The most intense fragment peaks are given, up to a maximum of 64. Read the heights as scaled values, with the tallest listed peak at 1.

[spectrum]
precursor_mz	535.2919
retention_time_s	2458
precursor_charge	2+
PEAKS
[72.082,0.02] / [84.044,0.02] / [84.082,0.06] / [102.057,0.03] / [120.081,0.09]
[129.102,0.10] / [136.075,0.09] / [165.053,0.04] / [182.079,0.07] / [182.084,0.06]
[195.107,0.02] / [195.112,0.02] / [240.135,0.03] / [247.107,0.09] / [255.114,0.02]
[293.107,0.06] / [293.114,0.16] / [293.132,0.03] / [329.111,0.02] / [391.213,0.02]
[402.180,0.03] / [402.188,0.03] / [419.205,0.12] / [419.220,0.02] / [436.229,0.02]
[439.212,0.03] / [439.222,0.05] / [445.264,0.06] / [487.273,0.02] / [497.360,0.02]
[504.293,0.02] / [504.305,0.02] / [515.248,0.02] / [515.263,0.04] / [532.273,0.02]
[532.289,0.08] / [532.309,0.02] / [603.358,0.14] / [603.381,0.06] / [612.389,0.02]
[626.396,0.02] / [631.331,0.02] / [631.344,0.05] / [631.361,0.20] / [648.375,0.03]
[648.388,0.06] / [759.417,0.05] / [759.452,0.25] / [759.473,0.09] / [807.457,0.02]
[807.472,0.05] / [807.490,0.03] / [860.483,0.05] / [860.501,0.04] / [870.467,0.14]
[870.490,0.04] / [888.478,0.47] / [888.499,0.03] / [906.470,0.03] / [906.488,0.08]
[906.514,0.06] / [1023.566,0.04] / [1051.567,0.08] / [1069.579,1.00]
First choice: FDRLVKEY
Certainty: near certain
Other candidates: none found
PTMs: none | Chemical formula: C50H76N12O14 | Matched intensity: 32% | Cleavages seen: 6 of 7 | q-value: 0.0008 | Protein match: HAUS augmin-like complex subunit 4 (HAUS4, Q9H6D7) | Protein positions: 334-341 | Protein's organism: Homo sapiens | Precursor neutral mass: 1068.569 Da
Peak annotations:
759.452: b6+
631.361: b5+
293.114: y2-H2O+
419.205: b3+
136.075: immonium Y
120.081: immonium F
532.289: b4+
182.079: y1+
84.082: immonium K-NH3
439.222: y3+
807.472: y6+
515.263: b4-NH3+
870.490: b7-H2O+
860.501: a7+
402.180: b3-NH3+
888.499: b7+
504.293: a4+
497.360: internal RLVK
84.044: immonium E-H2O
436.229: b7-NH3++
72.082: immonium V
391.213: a3+

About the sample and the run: Taxonomy: Homo sapiens. Sample details: strain: LCL 721.220; material: B-lymphoblast cell line; genotype: HLA-B*44:02 with tapasin; extract: MHC class I immunoaffinity purified peptides, acid eluted; fraction: 7. Undigested sample; no protease applied. The measurements were made on TripleTOF 5600.